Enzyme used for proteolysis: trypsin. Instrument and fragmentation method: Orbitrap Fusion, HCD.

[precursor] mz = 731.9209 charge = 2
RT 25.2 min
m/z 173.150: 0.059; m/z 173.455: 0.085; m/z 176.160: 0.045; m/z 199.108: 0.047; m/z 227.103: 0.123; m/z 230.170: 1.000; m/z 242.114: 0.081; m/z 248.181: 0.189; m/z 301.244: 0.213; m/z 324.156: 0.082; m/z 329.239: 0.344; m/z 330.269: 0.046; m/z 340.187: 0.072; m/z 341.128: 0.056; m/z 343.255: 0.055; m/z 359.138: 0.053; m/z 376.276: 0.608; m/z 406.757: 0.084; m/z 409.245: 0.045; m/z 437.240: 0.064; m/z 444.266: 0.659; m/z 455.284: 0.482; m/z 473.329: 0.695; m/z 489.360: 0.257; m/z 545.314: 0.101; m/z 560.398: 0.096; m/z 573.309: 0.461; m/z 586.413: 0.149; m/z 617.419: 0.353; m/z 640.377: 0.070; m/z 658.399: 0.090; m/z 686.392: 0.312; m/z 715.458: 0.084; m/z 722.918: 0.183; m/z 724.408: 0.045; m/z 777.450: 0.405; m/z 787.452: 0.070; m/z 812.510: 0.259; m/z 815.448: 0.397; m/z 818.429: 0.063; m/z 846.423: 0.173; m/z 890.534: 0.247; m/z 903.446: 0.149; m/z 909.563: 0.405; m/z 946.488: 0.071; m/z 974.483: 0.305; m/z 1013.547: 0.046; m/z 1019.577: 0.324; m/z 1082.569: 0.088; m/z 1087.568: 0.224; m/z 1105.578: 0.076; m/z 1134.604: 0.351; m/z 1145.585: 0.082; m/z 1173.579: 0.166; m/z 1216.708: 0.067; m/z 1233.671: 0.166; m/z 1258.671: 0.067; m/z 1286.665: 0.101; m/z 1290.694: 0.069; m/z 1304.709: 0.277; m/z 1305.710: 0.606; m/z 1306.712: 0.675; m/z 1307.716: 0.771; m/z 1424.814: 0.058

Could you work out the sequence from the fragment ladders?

Precursor record: m/z 731.9209 | charge 2+ | neutral mass 1461.827 Da.

The y series is read from the C-terminus and starts from water plus a proton (19.018):
y1 376.276: +357.258 = K(+229.16)
y2 489.360: +113.084 = L/I
y3 560.398: +71.038 = A
y4 617.419: +57.021 = G
y5 777.450: +160.031 = C(+57.02)
y6 890.534: +113.084 = L/I
y7 1019.577: +129.043 = E
y8 1134.604: +115.027 = D
From the final y ion to the whole peptide (MH+): 328.23 = V with the terminal +229.16

b ladder from the N-terminus, baseline proton = 1.007:
b1 329.239: +328.232 = V with the terminal +229.16
b2 444.266: +115.027 = D
b3 573.309: +129.043 = E
b4 686.392: +113.083 = L/I
b5 846.423: +160.031 = C(+57.02)
b6 903.446: +57.023 = G
b7 974.483: +71.037 = A
b8 1087.568: +113.085 = L/I
Delta mass, final b ion to full peptide (MH+ minus water): 357.26 = K(+229.16)

Sequence matched: (tmt)-VDELC(cam)GALK(tmt) (theoretical mass 1461.827 Da). The ladders do not distinguish L from I.

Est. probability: 99%
Assigned peaks: 230.170 [tag ion] | 301.244 [a1] | 329.239 [b1] | 376.276 [y1] | 444.266 [b2] | 489.360 [y2] | 545.314 [a3] | 560.398 [y3] | 573.309 [b3] | 617.419 [y4] | 658.399 [a4] | 686.392 [b4] | 722.918 [precursor-H2O++] | 777.450 [y5] | 818.429 [a5] | 846.423 [b5] | 890.534 [y6] | 903.446 [b6] | 946.488 [a7] | 974.483 [b7] | 1019.577 [y7] | 1087.568 [b8] | 1134.604 [y8]